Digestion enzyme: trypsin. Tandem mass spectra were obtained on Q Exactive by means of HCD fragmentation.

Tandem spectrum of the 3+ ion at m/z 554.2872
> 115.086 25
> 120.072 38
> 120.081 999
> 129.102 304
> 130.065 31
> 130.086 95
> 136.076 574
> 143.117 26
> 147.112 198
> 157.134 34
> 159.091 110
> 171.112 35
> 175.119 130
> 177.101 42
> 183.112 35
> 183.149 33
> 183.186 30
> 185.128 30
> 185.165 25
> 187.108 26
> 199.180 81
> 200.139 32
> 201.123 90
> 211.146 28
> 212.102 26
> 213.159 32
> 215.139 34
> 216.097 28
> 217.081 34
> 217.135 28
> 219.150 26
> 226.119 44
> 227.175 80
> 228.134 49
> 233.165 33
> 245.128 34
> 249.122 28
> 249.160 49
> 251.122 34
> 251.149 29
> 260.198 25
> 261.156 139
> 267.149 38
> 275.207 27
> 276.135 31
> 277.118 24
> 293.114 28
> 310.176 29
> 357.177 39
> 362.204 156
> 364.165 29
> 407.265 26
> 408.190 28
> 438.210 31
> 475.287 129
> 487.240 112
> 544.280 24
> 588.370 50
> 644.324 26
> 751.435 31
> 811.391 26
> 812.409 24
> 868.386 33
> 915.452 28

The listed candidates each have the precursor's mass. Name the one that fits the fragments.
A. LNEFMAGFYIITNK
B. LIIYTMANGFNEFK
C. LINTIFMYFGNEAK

Final answer: A, LNEFMAGFYIITNK. b and y ions matched to peaks: 8 for A, 2 for B and 2 for C.

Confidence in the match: 99%
Marked peaks: 120.081 immonium F; 136.076 immonium Y; 129.102 y1-H2O; 147.112 y1; 362.204 y3; 261.156 y2; 475.287 y4; 130.086 y1-NH3; 199.180 int II-CO; 227.175 int II; 588.370 y5; 228.134 b2; 357.177 b3; 215.139 int IT; 200.139 a2; 276.135 int AGF; 751.435 y6; 216.097 int TN; 249.122 int EF-CO; 644.324 y11-NH3^2; 277.118 int EF